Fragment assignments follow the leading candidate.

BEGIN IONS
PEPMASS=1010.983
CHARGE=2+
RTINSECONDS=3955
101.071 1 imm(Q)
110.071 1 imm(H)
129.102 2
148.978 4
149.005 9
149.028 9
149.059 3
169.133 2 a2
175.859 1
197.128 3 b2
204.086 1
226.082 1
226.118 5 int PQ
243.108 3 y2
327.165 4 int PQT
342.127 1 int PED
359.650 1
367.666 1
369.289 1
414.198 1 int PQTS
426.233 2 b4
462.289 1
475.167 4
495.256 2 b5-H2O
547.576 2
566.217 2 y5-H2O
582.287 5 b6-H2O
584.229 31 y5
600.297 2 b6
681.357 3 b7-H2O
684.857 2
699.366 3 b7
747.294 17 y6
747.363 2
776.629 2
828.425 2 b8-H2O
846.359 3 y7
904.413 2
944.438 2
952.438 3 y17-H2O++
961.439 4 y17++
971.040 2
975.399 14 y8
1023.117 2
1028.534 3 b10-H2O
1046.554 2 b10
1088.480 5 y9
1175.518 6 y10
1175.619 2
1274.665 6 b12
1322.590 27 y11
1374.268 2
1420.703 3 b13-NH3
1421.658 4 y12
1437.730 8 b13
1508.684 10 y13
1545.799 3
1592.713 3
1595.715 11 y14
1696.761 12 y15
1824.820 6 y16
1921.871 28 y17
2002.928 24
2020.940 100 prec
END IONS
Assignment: VPQTSSVFSIEVYPEDHS
Confidence: almost certain, 99%
PTMs: none
Elemental formula: C90H133N21O32
Calculated mass: 2019.9426 Da
Intensity explained: 80%
Backbone bonds with an ion: 14 of 17
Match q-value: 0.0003
Protein match: Dystroglycan 1 (DAG1, O18738)
Residues: 145-162
Species: Bos taurus
Neutral mass: 2019.951 Da

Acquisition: Sample source (organism): Bos taurus. Prep note: protease digestion skipped.